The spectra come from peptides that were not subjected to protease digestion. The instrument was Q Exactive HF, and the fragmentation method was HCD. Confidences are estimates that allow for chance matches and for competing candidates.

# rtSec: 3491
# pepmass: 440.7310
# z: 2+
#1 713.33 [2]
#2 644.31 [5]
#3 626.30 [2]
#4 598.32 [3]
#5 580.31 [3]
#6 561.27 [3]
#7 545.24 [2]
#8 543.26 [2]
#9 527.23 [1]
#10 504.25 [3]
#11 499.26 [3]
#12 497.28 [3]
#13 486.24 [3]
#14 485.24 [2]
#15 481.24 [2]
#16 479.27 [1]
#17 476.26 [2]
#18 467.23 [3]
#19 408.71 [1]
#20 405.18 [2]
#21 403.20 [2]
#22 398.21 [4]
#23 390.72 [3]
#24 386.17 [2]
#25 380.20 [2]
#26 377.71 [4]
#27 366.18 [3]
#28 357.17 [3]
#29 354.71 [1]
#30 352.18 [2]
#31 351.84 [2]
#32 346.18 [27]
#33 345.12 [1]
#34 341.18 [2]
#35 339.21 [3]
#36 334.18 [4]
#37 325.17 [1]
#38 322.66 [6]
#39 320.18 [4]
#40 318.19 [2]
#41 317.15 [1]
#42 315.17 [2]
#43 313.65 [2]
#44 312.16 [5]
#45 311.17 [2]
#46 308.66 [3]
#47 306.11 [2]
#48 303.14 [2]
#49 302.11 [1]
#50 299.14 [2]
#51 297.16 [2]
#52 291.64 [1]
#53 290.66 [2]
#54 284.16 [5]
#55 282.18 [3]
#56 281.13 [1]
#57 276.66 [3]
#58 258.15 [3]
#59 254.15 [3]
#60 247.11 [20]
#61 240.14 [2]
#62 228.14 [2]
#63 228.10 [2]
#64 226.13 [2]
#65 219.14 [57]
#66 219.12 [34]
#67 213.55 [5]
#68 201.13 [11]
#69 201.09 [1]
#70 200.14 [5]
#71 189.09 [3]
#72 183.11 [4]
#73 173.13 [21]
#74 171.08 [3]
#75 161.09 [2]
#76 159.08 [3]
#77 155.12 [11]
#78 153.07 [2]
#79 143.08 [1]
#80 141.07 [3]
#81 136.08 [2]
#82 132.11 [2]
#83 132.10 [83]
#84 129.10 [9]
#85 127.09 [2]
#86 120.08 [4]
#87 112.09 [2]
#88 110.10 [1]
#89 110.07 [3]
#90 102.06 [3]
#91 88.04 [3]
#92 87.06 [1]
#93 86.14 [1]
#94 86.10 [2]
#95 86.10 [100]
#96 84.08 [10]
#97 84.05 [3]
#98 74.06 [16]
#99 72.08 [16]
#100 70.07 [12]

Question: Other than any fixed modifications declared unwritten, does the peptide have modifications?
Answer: Modified: yes (oxidation on M1).

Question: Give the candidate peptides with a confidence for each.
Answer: M(+15.99)VVGTGTSL
How sure: almost certain
Close rivals: none close

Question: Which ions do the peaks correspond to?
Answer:
72.08 → immonium V
74.06 → immonium T
86.10 → immonium L/I
132.10 → y1
141.07 → int(GT-H2O)
159.08 → int(GT)
161.09 → int(TS-CO)
171.08 → int(TS-H2O)
183.11 → b2-CH4SO
189.09 → int(TS)
201.13 → y2-H2O
219.12 → a2
219.14 → y2
240.14 → int(VGT-H2O)
247.11 → b2
258.15 → int(VGT)
282.18 → b3-CH4SO
315.17 → int(VGTG)
317.15 → int(GTGT)
318.19 → a3
339.21 → b4-CH4SO
346.18 → b3
403.20 → b4
476.26 → a5
486.24 → b5-H2O
497.28 → b6-CH4SO
504.25 → b5
543.26 → b6-H2O
561.27 → b6
598.32 → b7-CH4SO
644.31 → b7-H2O

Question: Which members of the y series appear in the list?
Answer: y1 and y2.

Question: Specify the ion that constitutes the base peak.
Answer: mz=86.10; ion=immonium L/I; description=the immonium ion of leucine or isoleucine